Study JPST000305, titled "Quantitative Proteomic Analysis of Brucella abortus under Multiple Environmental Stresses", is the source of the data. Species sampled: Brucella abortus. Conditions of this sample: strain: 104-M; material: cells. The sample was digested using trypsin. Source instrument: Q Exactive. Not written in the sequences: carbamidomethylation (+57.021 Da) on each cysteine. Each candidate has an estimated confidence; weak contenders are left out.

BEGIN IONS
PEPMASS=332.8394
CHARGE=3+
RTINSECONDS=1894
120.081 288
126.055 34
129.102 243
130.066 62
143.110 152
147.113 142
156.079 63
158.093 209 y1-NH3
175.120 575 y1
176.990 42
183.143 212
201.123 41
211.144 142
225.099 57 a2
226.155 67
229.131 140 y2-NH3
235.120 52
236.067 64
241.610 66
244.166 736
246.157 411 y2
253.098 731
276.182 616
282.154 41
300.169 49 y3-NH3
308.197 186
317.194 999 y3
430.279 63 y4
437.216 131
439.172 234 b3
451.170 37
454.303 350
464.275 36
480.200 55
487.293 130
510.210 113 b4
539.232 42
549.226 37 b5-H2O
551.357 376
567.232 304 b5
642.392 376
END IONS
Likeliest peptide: DHWAGLAAR (0.99)
Modified residues: none | Formula: C44H65N15O12 | Calculated monoisotopic mass: 995.4937 Da | Backbone bonds with an ion: 6 of 8 | Protein match: Cysteine--tRNA ligase (cysS, Q57E65) | Organism: Brucella abortus | Measured neutral mass: 995.496 Da